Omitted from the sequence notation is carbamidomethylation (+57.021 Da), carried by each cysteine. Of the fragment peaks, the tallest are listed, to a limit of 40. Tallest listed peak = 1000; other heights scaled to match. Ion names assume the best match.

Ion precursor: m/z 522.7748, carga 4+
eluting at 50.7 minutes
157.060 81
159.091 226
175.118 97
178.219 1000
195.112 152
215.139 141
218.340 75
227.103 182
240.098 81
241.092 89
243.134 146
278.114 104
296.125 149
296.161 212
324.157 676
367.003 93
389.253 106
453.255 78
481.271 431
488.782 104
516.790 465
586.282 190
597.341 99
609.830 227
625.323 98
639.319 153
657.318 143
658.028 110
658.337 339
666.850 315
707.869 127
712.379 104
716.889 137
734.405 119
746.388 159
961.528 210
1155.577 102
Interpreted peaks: 389.253 [y2]; 597.341 [y4]; 734.405 [y5]; 961.528 [y8]; 481.271 [y8(2+)]; 516.790 [y9(2+)]; 609.830 [y10(2+)]; 666.850 [y11(2+)]; 586.282 [b5]; 657.318 [b6]; 658.337 [y11-17(2+)]; 707.869 [y12-17(2+)]; 240.098 [b2-17]; 639.319 [b6-18]; 159.091 [imm W]
Best match: QQTDIAVNWAGGLHHAK[+114.0429]K (prob. 90%) or QQTDIAVNWAGGLHHAKK[+114.0429] (prob. 5%)
The doubt is over which residue is modified.
Elemental formula: C91H142N30O27
Mass error: +1.9 ppm
Backbone bonds with an ion: 9 of 17
From protein: Histone deacetylase 1 (HDAC1, Q13547)
Protein positions: 127-144
Protein's organism: Homo sapiens
Precursor neutral mass: 2087.070 Da

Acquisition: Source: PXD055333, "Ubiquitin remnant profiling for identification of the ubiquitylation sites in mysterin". Sample organism: Homo sapiens. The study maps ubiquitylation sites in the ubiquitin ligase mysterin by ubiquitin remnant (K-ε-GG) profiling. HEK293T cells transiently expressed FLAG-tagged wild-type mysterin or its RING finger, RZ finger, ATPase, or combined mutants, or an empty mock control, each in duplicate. Digestion protease: trypsin. Instrument = Orbitrap Fusion Lumos; fragmentation = HCD.